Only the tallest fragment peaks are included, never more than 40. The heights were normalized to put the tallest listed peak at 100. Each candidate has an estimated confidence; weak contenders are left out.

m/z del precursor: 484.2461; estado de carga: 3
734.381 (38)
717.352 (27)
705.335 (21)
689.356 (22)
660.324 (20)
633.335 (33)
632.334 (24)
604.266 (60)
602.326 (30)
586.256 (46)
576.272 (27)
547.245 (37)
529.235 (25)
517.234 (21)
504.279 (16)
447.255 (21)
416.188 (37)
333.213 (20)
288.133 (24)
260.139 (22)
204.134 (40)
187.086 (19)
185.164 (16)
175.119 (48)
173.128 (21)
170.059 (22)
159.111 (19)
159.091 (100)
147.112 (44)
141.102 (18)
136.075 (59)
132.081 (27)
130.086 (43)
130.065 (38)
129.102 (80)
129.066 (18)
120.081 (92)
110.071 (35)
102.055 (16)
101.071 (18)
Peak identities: 129.102 y1-H2O, 130.086 y1-NH3, 147.112 y1, 159.091 imm. W, 333.213 y3, 416.188 b3, 447.255 y4, 517.234 b4, 576.272 a5, 586.256 b5-H2O, 604.266 b5, 633.335 y5, 689.356 a6, 717.352 b6, 734.381 y6
Best candidate: (+57.02)-RSDTSLTWNSVK (weak, 60%); else RSD(+57.02)TSLTWNSVK (very weak, 15%)
The doubt is over which residue is modified.
Measured neutral mass: 1449.716 Da

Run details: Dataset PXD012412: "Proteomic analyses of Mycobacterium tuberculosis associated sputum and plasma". The study's record names Mycobacterium tuberculosis and Homo sapiens. Recorded for this sample: extract: FASP tryptic digest. Protease used: trypsin. These are HCD spectra acquired on Q Exactive.